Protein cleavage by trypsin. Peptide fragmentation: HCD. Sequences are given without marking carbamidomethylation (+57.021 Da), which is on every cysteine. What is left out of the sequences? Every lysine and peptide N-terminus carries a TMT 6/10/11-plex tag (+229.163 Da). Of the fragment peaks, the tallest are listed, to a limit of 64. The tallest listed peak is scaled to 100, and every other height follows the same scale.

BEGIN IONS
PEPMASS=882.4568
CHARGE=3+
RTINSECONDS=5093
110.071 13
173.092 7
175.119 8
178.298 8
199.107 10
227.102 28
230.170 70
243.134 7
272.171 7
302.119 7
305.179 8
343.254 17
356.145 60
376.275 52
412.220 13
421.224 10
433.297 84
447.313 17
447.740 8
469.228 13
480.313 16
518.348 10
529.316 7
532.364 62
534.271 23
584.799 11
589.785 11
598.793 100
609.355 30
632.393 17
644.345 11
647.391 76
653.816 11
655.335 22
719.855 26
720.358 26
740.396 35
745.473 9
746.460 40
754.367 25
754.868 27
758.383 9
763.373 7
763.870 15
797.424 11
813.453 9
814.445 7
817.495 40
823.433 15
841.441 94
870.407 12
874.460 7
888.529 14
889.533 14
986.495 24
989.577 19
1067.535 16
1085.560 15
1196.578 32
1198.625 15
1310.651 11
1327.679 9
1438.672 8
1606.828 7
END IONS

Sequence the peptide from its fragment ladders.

For the precursor at m/z 882.4568 in charge state 3+, the neutral mass is 2644.349 Da.

Reading from the C-terminal end, the y series starts at water plus a proton (19.018):
y1 376.275: +357.257 = K(+229.16)
y2 433.297: +57.022 = G
y3 532.364: +99.067 = V
y4 647.391: +115.027 = D
y5 746.460: +99.069 = V
y6 817.495: +71.035 = A
y7 888.529: +71.034 = A
y8 989.577: +101.048 = T
From the last y ion up to MH+: 1655.78 = a gap, not read here

b series from the N-terminal end, starting value H+ (1.007):
b1 343.254: +342.247 = L/I with the terminal +229.16
b2 480.313: +137.059 = H
b3 609.355: +129.042 = E
b4 740.396: +131.041 = M
b5 841.441: +101.045 = T
b7 1067.535: +226.094 = tentatively E + P, order unknown
b8 1196.578: +129.043 = E

Joining the ladders at b 1196.578 and y 989.577: 460.21 = a gap, not read here

The steps fix LHEMT[226.094 Da]E[460.21 Da]TAAVDVGK, where a mass stands for residues that they leave open. Mass does not tell L from I, so L stands for either.

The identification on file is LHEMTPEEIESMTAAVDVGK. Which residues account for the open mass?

The gap of 226.094 is PE, calculated 226.095.
The gap of 460.21 is IESM, calculated 460.199.
Calculated mass 2644.349 Da; observed 2644.349 Da.

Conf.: 99%
What each peak is: 110.071 (imm. H), 173.092 (internal TA), 199.107 (internal TP), 227.102 (internal PE), 230.170 (cleaved tag), 243.134 (internal EI), 305.179 (b3(2+)), 343.254 (b1), 356.145 (internal PEE), 376.275 (y1), 412.220 (b5-H2O(2+)), 421.224 (b5(2+)), 433.297 (y2), 469.228 (internal PEEI), 480.313 (b2), 532.364 (y3), 534.271 (b7(2+)), 589.785 (b8-H2O(2+)), 598.793 (b8(2+)), 609.355 (b3), 647.391 (y4), 655.335 (b9(2+)), 719.855 (b10(2+)), 720.358 (b10(2+) isotope), 740.396 (b4), 746.460 (y5), 754.367 (b11-H2O(2+)), 754.868 (b11-H2O(2+) isotope), 763.373 (b11(2+)), 817.495 (y6), 823.433 (b5-H2O), 841.441 (b5), 870.407 (b13-H2O(2+)), 888.529 (y7), 889.533 (y7 isotope), 989.577 (y8), 1067.535 (b7), 1196.578 (b8)